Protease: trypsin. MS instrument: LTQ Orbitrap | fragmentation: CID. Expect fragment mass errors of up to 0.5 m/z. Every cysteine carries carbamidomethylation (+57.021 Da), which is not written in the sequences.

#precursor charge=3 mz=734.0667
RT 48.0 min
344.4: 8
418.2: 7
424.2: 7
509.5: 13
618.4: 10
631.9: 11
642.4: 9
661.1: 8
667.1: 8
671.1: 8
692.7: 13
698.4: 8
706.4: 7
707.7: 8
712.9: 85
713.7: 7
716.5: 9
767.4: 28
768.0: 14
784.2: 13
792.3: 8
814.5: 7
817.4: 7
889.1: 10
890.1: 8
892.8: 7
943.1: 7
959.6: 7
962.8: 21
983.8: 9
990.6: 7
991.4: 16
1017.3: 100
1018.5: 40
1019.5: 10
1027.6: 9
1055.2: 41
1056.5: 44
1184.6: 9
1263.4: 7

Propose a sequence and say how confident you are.
1. M[+15.9949]EFKDFQLKPFLLEAISK	0.99

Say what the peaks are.
y_4 418.2; b_3 424.2; y_9^2 509.5; b_5 667.1; y_13^2 767.4; y_15^2 889.1; y_16^2 962.8; b_16^2 983.8; y_9 1017.3; y_9 iso1 1018.5; b_17^2 1027.6; b_8 1055.2; b_10-NH3 1263.4

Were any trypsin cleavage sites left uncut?
The peptide has 1, after K4.